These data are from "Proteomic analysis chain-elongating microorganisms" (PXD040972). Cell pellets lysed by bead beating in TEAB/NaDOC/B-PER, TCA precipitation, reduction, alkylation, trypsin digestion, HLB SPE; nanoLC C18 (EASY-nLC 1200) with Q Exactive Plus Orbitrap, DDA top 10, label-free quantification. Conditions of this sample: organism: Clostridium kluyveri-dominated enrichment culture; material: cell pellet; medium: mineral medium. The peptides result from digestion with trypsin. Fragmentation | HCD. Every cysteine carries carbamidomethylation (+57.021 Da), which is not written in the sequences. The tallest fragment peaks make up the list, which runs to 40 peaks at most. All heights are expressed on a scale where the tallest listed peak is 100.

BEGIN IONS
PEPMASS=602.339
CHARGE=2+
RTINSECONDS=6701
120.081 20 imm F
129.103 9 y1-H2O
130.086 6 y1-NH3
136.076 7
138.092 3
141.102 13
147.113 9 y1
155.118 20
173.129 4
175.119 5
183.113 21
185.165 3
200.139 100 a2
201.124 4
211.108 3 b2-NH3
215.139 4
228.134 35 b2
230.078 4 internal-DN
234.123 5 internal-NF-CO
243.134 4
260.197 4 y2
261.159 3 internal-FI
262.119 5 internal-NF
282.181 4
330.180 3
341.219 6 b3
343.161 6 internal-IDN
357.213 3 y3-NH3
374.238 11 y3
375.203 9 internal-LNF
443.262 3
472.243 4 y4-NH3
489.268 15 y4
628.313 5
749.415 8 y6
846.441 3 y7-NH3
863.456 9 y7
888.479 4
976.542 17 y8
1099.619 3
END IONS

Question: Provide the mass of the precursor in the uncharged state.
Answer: Computed: 1202.663 Da. Method: (m/z − 1.00728) × 2.

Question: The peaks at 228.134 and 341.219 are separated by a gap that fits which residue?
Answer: Taking the difference yields 113.085, in agreement with leucine or isoleucine (L/I), residue mass 113.084.

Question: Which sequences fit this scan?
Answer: NILNFIDNLK
Probability: 99%